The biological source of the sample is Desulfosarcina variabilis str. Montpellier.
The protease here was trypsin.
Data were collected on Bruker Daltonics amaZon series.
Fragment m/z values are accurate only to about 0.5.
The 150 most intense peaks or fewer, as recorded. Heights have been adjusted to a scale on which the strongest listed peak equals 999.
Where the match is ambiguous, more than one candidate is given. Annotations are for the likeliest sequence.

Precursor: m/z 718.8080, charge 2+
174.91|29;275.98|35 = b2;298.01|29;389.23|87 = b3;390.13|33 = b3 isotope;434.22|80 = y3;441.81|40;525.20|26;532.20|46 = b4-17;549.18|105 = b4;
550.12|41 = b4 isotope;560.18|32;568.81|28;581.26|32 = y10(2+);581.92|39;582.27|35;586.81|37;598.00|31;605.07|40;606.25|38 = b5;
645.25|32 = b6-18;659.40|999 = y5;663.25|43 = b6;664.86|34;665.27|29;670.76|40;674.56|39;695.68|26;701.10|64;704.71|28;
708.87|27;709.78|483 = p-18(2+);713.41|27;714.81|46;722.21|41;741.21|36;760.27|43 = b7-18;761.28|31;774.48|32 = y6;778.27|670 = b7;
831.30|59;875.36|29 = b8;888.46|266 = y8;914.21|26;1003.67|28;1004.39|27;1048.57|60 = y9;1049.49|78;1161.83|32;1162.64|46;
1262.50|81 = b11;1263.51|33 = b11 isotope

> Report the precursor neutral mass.
Result 1435.601 Da; calc: (m/z − 1.00728) × 2.

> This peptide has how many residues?
12 residues.

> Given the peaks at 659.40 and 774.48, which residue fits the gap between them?
Taking the difference yields 115.08, in agreement with aspartate (D), residue mass 115.03.

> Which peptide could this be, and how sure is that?
C[+57.0215]DLC[+57.0215]GGDPQC[+57.0215]VR
Estimated probability: 99%

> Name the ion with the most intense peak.
The peak at m/z 659.40 is assigned to y5, which represents the last 5 residues (PQCVR), charge 1+.

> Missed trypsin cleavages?
Count: 0.

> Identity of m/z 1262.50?
m/z 1262.50 is labelled b11, which refers to the first 11 residues (CDLCGGDPQCV), charge 1+.